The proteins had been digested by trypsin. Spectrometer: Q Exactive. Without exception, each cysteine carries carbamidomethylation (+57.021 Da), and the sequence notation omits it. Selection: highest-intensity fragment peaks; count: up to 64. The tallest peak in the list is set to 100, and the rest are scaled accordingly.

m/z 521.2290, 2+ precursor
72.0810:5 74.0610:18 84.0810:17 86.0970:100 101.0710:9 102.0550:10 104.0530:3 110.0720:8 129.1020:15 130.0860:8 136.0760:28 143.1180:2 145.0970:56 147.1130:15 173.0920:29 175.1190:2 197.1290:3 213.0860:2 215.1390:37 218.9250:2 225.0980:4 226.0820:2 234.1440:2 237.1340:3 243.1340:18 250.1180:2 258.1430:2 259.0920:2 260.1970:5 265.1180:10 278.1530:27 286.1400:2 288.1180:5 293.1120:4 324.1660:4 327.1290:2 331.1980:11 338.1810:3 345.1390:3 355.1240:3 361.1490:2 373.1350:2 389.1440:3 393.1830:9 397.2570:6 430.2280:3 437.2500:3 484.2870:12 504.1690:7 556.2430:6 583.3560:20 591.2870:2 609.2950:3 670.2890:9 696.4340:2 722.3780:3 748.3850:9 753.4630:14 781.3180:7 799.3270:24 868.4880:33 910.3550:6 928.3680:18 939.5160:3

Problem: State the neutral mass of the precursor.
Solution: From (m/z − 1.00728) × 2 we get 1040.443 Da.

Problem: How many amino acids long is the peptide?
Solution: Residues: 8.

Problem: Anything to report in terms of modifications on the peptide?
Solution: No modification to report.

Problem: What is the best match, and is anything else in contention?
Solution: LEENYDMK
Probability correct: 0.99

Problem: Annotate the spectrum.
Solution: 84.0810: immonium K-NH3; 86.0970: immonium L/I; 102.0550: immonium E; 104.0530: immonium M; 129.1020: y1-H2O; 130.0860: y1-NH3; 136.0760: immonium Y; 147.1130: y1; 215.1390: a2; 243.1340: b2; 259.0920: int EE; 278.1530: y2; 327.1290: y5-NH3 2+; 355.1240: int EEN-H2O; 373.1350: int EEN; 393.1830: y3; 556.2430: y4; 670.2890: y5; 781.3180: y6-H2O; 799.3270: y6; 910.3550: y7-H2O; 928.3680: y7
Likely also present: TADGIVSHLK, charge 2, m/z 520.79; its peaks: 173.0920: b2; 260.1970: y2; 288.1180: b3; 345.1390: b4; 397.2570: y3; 484.2870: y4; 583.3560: y5; 753.4630: y7; 868.4880: y8